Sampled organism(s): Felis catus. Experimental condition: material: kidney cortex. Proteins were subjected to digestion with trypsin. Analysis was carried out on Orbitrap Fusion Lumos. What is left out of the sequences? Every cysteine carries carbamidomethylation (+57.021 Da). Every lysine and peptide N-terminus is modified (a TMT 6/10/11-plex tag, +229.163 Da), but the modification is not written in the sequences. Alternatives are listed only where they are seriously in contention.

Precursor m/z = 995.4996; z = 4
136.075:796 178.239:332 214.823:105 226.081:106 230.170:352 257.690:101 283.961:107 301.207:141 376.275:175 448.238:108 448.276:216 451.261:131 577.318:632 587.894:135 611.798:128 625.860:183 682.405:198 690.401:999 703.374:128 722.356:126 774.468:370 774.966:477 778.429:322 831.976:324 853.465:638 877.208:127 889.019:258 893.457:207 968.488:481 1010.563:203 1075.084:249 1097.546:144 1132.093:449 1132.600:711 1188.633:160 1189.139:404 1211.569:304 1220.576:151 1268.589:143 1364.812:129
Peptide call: AFELYDQDGN(+0.98)GYIDENELDALLKDLCEK [0.60] / AFELYDQDGNGYIDEN(+0.98)ELDALLKDLCEK [0.35]
Taxon: Felis catus
Marked peaks (first sequence):
- y1, 376.275
- y4, 778.429
- y5, 893.457
- y6++, 625.860
- y7++, 682.405
- y9++, 774.468
- y10++, 831.976
- y15++, 1132.093
- y16++, 1188.633
- b1, 301.207
- b2, 448.276
- b3, 577.318
- b4, 690.401
- b5, 853.465
- b6, 968.488
- b8, 1211.569
- b9, 1268.589
- imm(Y), 136.075
- intact tag, 230.170
- y9++ iso1, 774.966
- y15++ iso1, 1132.600
- y16++ iso1, 1189.139